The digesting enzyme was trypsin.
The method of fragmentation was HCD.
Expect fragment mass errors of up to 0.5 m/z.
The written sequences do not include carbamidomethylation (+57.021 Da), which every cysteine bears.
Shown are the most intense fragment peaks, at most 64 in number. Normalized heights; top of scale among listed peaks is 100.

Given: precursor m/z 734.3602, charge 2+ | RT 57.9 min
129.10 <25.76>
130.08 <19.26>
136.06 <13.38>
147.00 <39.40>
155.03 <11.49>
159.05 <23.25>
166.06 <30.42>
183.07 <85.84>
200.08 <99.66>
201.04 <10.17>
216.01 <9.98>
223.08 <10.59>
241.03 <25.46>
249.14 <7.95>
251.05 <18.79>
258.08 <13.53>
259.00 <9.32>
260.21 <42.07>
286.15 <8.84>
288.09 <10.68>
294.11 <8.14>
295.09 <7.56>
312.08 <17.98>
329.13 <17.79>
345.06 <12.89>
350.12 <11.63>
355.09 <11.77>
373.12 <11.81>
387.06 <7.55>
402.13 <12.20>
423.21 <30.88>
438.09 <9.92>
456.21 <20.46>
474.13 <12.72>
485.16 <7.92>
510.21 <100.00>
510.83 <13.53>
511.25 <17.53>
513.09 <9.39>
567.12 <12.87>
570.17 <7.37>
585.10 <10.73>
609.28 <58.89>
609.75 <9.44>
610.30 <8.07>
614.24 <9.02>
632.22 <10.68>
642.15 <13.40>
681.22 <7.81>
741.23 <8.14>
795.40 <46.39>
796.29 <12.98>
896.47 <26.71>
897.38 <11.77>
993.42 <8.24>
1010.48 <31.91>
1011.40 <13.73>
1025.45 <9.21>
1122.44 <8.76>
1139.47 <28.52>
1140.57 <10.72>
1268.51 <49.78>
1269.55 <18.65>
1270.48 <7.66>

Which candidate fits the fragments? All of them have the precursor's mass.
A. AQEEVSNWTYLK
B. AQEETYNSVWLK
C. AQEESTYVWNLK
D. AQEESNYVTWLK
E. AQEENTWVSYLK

Select E (AQEENTWVSYLK).

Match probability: 99%
Fragment assignments:
129.10  y1-H2O+
136.06  imm Y
147.00  y1+
159.05  imm W
183.07  b2-NH3+
200.08  b2+
260.21  y2+
312.08  b3-NH3+
329.13  b3+
423.21  y3+
510.21  y4+
570.17  y9++
609.28  y5+
795.40  y6+
796.29  y6+ isotope
896.47  y7+
897.38  y7+ isotope
993.42  y8-NH3+
1010.48  y8+
1011.40  y8+ isotope
1139.47  y9+
1140.57  y9+ isotope
1268.51  y10+
1269.55  y10+ isotope